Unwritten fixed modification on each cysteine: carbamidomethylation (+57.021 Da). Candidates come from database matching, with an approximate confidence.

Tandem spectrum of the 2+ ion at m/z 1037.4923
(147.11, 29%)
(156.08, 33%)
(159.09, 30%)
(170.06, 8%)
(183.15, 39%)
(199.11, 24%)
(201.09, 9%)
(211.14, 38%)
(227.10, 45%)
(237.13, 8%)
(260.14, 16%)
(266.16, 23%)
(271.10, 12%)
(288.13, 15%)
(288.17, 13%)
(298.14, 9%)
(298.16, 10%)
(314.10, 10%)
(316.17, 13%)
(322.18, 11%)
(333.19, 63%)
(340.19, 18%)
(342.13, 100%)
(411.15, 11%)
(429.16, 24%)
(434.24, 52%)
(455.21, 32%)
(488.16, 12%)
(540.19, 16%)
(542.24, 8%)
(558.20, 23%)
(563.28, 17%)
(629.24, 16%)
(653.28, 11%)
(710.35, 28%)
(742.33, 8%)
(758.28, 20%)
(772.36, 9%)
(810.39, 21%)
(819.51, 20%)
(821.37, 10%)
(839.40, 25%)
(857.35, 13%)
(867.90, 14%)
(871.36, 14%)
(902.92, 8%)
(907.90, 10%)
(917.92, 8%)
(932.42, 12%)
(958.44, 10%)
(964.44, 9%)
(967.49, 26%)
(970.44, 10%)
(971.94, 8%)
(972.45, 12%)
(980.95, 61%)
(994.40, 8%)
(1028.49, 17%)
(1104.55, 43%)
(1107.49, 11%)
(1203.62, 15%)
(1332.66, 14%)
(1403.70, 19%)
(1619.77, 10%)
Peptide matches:
1. LPEDSEAEVHKEFETWK - 99%
Chemical formula: C93H136N22O32
Monoisotopic mass: 2072.9691 Da
Bonds covered: 16 of 16
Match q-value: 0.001
Peptide ends: one end was not made by the enzyme
Order taken from the database: none
Peak identities:
m/z 342.13: internal PED
m/z 333.19: y2
m/z 980.95: y16++
m/z 434.24: y3
m/z 227.10: internal PE
m/z 1104.55: y8
m/z 183.15: a2
m/z 211.14: b2
m/z 455.21: b4
m/z 159.09: imm(W)
m/z 147.11: y1
m/z 710.35: y5
m/z 967.49: y7
m/z 839.40: y6
m/z 429.16: internal PEDS
m/z 199.11: internal PE-CO
m/z 558.20: internal PEDSE
m/z 266.16: internal HK
m/z 810.39: y13++
m/z 1403.70: y11
m/z 340.19: b3
m/z 563.28: y4
m/z 1028.49: precursor-H2O++
m/z 629.24: internal PEDSEA
m/z 260.14: internal TW-CO
m/z 1203.62: y9
m/z 288.13: internal TW
m/z 871.36: b8
m/z 1332.66: y10
m/z 867.90: y14++
m/z 316.17: y2-NH3
m/z 972.45: y16-H2O++ iso1
m/z 932.42: y15++
m/z 322.18: b3-H2O
m/z 653.28: b6-H2O
m/z 1107.49: b10
m/z 1619.77: y13
m/z 970.44: b9
m/z 964.44: b16++
m/z 201.09: internal EA
m/z 542.24: b5
m/z 971.94: y16-H2O++
m/z 237.13: internal VH
m/z 742.33: b7

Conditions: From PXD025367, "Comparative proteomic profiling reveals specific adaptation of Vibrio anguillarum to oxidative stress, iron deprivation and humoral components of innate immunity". Recorded for this sample: organism: Vibrio anguillarum. Digestion enzyme: trypsin. The spectra come from Q Exactive, and fragmentation was by HCD.